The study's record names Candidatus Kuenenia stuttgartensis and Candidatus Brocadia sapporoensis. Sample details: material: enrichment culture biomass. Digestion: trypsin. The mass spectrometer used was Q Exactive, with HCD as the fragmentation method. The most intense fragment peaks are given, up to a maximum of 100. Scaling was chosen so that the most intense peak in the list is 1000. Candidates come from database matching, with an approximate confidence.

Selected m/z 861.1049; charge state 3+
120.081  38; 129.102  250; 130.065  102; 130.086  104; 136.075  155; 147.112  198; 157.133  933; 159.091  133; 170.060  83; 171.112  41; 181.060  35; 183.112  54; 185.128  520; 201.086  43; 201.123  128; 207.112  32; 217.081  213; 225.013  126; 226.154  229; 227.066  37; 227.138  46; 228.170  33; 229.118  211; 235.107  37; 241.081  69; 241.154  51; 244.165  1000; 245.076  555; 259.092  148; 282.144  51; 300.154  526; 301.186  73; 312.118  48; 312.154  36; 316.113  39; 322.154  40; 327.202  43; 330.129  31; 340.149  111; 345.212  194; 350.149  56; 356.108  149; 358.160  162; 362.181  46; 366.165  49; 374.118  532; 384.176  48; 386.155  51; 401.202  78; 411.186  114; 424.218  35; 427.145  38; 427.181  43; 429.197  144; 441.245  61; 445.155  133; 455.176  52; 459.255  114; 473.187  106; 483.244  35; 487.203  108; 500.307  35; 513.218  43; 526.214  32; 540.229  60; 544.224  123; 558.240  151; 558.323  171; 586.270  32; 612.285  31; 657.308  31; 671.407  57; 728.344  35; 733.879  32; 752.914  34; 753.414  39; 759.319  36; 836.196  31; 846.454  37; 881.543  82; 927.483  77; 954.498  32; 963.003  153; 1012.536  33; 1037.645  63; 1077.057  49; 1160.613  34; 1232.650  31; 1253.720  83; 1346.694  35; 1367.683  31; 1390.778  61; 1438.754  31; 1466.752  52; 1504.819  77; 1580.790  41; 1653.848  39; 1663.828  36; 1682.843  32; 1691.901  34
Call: ALDEEVAYWNHSERPLIVNTPK
Probability: 99%
Modifications: none | Elemental formula: C116H177N31O36 | Theoretical neutral mass: 2580.2973 Da | Mass error: -1.7 ppm | Intensity explained: 81% | Cleavages seen: 17 of 21 | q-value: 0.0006 | Organism: Kuenenia stuttgartiensis | Observed mass: 2580.293 Da | Stretches of unproven order: A1-L2, Y8-W9, S12-E13, P15-L16
Peaks accounted for: [(147.112, "y1"), (244.165, "y2"), (345.212, "y3"), (459.255, "y4"), (558.323, "y5"), (671.407, "y6"), (881.543, "y8"), (1037.645, "y9"), (1253.720, "y11"), (1390.778, "y12"), (1504.819, "y13"), (752.914, "y13^2"), (927.483, "y15^2"), (963.003, "y16^2"), (1012.536, "y17^2"), (1077.057, "y18^2"), (185.128, "b2"), (300.154, "b3"), (429.197, "b4"), (558.240, "b5"), (657.308, "b6"), (728.344, "b7"), (129.102, "y1-H2O"), (130.086, "y1-NH3"), (226.154, "y2-H2O"), (227.138, "y2-NH3"), (327.202, "y3-H2O"), (441.245, "y4-H2O"), (954.498, "y16-NH3^2"), (282.144, "b3-H2O"), (411.186, "b4-H2O"), (540.229, "b5-H2O"), (157.133, "a2"), (401.202, "a4"), (171.112, "internal VA"), (201.123, "internal LD-CO"), (207.112, "internal AY-CO"), (217.081, "internal SE"), (227.066, "internal DE-H2O"), (229.118, "internal LD"), (235.107, "internal AY"), (241.081, "internal EE-H2O"), (245.076, "internal DE"), (259.092, "internal EE"), (322.154, "internal YW-CO"), (340.149, "internal LDE-H2O"), (350.149, "internal YW"), (356.108, "internal DEE-H2O"), (358.160, "internal LDE"), (374.118, "internal DEE"), (473.187, "internal DEEV"), (487.203, "internal LDEE"), (136.075, "imm Y"), (159.091, "imm W"), (753.414, "y13^2 isotope")]